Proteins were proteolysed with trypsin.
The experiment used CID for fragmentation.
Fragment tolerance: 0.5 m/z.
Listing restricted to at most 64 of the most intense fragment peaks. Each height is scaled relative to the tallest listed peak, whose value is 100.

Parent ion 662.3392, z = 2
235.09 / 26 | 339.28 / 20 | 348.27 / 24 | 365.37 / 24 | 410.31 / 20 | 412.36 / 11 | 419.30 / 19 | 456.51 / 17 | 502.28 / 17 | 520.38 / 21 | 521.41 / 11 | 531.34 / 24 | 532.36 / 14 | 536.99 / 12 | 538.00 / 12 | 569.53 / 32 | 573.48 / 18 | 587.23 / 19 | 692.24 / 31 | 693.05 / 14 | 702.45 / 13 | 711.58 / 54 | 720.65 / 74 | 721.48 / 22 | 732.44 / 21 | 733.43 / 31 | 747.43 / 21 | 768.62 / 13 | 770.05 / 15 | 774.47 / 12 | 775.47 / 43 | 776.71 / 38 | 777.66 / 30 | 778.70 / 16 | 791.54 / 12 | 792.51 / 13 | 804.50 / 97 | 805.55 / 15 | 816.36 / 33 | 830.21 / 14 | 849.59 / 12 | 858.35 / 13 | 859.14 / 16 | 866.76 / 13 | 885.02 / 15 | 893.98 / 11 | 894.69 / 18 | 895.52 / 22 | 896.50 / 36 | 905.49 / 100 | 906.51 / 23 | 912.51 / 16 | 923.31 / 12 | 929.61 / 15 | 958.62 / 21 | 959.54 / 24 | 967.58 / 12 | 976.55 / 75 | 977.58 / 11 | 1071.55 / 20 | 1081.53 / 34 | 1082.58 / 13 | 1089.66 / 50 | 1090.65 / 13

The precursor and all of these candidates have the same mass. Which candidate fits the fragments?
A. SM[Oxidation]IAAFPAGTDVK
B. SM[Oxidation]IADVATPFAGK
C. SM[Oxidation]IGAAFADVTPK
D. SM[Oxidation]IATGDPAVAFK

D. Compare the matched b and y ions: 7 for A, 7 for B, 5 for C and 12 for D.

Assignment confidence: 99%
Annotated peaks: {"y9": 905.49, "y8": 804.50, "y10": 976.55, "y11": 1089.66, "b7": 692.24, "b2": 235.09, "b3 or y3-NH3": 348.27, "b10": 959.54, "y3": 365.37, "y9+i": 906.51, "y7": 747.43, "b5": 520.38, "b4": 419.30, "b5-H2O": 502.28, "y8+i": 805.55, "b7+i": 693.05, "y11+i": 1090.65, "y10+i": 977.58}